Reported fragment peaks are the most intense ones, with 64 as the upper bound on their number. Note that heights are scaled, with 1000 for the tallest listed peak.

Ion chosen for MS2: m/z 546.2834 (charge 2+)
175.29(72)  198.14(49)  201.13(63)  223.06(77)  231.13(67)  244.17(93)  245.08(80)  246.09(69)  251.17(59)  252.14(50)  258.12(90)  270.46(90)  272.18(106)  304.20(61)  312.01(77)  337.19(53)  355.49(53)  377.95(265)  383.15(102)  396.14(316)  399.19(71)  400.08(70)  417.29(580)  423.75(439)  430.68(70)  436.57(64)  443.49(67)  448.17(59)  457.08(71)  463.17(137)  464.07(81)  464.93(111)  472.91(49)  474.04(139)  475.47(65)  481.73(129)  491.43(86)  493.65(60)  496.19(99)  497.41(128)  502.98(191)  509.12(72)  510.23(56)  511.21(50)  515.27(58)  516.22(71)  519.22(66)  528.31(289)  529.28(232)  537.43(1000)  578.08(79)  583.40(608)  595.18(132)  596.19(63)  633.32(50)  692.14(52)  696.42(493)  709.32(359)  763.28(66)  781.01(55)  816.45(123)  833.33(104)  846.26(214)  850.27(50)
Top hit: EEHISLAHR, probability 0.99
PTMs: none | Cleavages seen: 7 of 8 | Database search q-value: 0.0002 | Species: Mus musculus | Neutral mass: 1090.552 Da | Residues whose order the peaks leave open: H8-R9
Matched peaks: 312.01 is y2 | 383.15 is y3 | 496.19 is y4 | 583.40 is y5 | 696.42 is y6 | 833.33 is y7 | 417.29 is y7 2+ | 481.73 is y8 2+ | 396.14 is b3 | 509.12 is b4 | 709.32 is b6 | 816.45 is y7-NH3 | 231.13 is a2 | 537.43 is parent-H2O 2+

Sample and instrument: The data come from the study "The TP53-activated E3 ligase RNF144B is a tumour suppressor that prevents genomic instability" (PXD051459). The sample was obtained from Mus musculus. The study asks which proteins the TP53 target E3 ubiquitin ligase RNF144B controls during suppression of transformation. Oncogene-expressing (E1A and HRas G12V) mouse embryonic fibroblasts carrying a control shRNA against Renilla luciferase or an shRNA against Rnf144b were compared by label-free steady-state proteomics in three biological replicates each. Experimental condition: material: oncogene-expressing (E1A, HRas G12V) mouse embryonic fibroblasts; genotype: control shRNA (Renilla); medium: DMEM with 10% FBS. Proteolysis: trypsin. Which instrument and fragmentation? Orbitrap Eclipse and HCD. MS2 resolution: low (0.5 m/z tolerance).